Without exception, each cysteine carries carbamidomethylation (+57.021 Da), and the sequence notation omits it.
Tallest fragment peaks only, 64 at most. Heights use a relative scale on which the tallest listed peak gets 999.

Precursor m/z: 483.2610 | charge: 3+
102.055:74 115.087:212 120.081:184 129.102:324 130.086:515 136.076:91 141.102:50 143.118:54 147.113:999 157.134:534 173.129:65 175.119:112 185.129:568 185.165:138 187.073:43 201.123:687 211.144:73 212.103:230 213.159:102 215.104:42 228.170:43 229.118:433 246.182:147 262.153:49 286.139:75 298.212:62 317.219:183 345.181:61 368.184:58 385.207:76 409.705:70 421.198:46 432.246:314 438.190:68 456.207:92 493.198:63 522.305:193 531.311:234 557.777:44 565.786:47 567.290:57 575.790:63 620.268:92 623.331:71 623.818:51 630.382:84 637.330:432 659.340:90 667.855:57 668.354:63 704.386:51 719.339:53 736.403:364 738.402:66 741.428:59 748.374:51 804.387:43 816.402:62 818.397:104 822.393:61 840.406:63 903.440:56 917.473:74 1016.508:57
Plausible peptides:
  LALPNVGEVVDAVK + an aluminium ion in place of three protons (+23.958 Da) (site open), probability 90%
Measured neutral mass: 1446.761 Da
Peak identities: 129.102 [y1-H2O]; 130.086 [y1-NH3]; 147.113 [y1]; 157.134 [a2]; 185.129 [b2]; 187.073 [int(DA)]; 211.144 [int(LP)]; 212.103 [int(PN)]; 215.104 [int(VD)]; 228.170 [y2-H2O]; 246.182 [y2]; 286.139 [int(VDA)]; 298.212 [b3]; 317.219 [y3]; 385.207 [int(VVDA)]; 432.246 [y4]; 531.311 [y5]; 575.790 [y11++]; 623.331 [y12-H2O++]; 623.818 [y12-NH3++]; 630.382 [y6]; 659.340 [y13-NH3++]; 667.855 [y13++]; 668.354 [y13++ isotope]; 818.397 [b8]; 822.393 [y8-H2O]; 840.406 [y8]; 917.473 [b9]

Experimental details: Protein digestion was performed with trypsin. Fragment spectra were generated by HCD and measured on Orbitrap Exploris 480.